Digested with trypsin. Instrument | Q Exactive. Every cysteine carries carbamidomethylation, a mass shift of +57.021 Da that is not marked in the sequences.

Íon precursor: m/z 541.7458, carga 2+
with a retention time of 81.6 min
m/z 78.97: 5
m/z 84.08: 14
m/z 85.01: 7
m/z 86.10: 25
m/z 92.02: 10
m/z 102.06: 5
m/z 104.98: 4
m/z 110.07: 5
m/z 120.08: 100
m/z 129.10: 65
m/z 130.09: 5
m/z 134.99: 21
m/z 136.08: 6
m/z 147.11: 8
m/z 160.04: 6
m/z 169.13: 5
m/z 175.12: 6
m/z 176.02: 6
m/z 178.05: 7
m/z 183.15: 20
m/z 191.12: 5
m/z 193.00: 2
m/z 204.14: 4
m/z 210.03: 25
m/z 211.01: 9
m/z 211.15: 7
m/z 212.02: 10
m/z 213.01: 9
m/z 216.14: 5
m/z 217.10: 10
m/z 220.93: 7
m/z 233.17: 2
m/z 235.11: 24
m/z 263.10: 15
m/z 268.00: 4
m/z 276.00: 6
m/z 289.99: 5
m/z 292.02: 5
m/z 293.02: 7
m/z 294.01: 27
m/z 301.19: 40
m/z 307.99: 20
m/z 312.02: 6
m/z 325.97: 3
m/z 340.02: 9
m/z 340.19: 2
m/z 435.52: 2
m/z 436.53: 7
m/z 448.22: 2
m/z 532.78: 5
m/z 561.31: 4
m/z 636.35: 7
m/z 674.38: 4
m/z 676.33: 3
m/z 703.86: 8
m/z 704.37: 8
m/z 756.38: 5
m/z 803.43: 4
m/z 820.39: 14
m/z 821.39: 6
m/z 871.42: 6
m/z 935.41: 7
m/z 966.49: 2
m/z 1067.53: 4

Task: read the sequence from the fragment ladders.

Neutral precursor mass: 1081.477 Da, from m/z 541.7458 at charge 2+.

With water plus a proton (19.018) as the starting point, the y ladder from the C-terminus reads:
y1 147.11: +128.09 = K
y2 204.14: +57.03 = G
y3 301.19: +97.05 = P
y4 448.22: +147.03 = M(+15.99)
y5 561.31: +113.09 = L/I
y6 676.33: +115.02 = D
y8 820.39: +144.06 = perhaps G + S (order unknown)
Spacing between the final y ion and MH+: 262.09 = perhaps D + F, or M + M (order unknown)

These singly charged ions give only part of the sequence: [262.09 Da][144.06 Da]DLM[Oxidation]PGK. Each L may be isoleucine.

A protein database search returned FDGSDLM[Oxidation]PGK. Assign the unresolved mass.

262.09: FD, 262.095 by calculation
144.06: GS, 144.053 by calculation
The whole peptide comes to 1081.475 Da, against 1081.477 measured.

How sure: 99%
Ion assignments:
147.11 → y1
204.14 → y2
301.19 → y3
448.22 → y4
561.31 → y5
676.33 → y6
820.39 → y8
263.10 → b2
129.10 → y1-H2O
130.09 → y1-NH3
871.42 → y9-CH4SO
235.11 → a2
84.08 → imm(K-NH3)
86.10 → imm(L/I)
120.08 → imm(F)